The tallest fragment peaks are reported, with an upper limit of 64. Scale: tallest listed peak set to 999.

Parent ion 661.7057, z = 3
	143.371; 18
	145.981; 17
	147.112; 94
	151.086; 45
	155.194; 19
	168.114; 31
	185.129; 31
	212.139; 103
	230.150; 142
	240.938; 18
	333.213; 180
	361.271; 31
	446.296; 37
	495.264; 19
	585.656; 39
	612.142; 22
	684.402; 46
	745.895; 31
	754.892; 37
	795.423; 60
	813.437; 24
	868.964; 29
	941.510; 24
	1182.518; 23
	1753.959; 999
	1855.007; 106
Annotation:
147.112 → y1
333.213 → y3
446.296 → y4
684.402 → y6
813.437 → y7
941.510 → y8
1753.959 → y15
1855.007 → y16
230.150 → b2
868.964 → y15-NH3 2+
212.139 → b2-H2O
185.129 → int. AI
Peptide call: KTPAIRDLFQETHLSVK
Conf.: 0.99
Formula: C89H147N25O26; Mass error: +0.2 ppm; Bond coverage: 8 of 16; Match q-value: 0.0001; Protein's organism: Nitrososphaera viennensis; Precursor neutral mass: 1982.095 Da

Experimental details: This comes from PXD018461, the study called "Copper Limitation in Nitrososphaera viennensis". This sample is of Nitrososphaera viennensis EN76 origin. Cleaved with trypsin. The experiment used Q Exactive Plus as its mass spectrometer. The software merged each recognised isotope cluster into one peak at charge 1.